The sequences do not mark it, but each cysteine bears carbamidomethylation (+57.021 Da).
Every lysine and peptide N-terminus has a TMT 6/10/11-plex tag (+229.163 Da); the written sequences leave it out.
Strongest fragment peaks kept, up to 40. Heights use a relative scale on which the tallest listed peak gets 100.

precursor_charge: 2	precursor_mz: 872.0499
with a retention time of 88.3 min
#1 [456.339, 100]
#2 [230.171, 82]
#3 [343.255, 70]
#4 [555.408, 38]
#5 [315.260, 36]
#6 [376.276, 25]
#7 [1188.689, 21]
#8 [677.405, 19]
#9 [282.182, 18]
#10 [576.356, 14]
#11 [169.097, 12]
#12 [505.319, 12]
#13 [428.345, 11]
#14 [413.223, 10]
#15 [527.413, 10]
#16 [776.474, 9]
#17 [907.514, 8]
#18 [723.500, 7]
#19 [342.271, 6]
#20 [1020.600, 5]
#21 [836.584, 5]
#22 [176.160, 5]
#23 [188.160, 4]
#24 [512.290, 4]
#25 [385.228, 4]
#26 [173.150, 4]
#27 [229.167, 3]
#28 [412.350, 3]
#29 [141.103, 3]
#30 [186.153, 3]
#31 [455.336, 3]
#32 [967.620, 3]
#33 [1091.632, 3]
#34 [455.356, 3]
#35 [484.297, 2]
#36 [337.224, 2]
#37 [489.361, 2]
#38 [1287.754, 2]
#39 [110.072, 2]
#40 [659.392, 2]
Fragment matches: 376.276: y1, 505.319: y2, 576.356: y3, 677.405: y4, 776.474: y5, 907.514: y6, 1020.600: y7, 1091.632: y8, 1188.689: y9, 1287.754: y10, 343.255: b1, 456.339: b2, 555.408: b3, 723.500: b5, 836.584: b6, 967.620: b7, 659.392: y4-H2O, 315.260: a1, 428.345: a2, 527.413: a3, 141.103: int PA-CO, 169.097: int PA, 282.182: int PAL, 413.223: int PALM, 512.290: int PALMV, 230.171: cleaved tag
First choice: ILVPALMVTAEK
Reliability: firm, 99%
Alternatives: none
Modified residues: only the fixed ones; Calculated mass: 1742.0782 Da; Mass error: +4.1 ppm; Intensity explained: 92%; Cleavages seen: 11 of 11; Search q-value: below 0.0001; Species: Mus musculus

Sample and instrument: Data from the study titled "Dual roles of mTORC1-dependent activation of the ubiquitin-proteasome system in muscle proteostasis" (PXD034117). Sample species: Mus musculus. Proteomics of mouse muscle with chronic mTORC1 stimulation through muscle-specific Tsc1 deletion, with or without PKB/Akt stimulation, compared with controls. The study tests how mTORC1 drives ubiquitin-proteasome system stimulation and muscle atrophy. Sample details: material: skeletal muscle. Cleaved with trypsin. Note that the instrument was Q Exactive HF.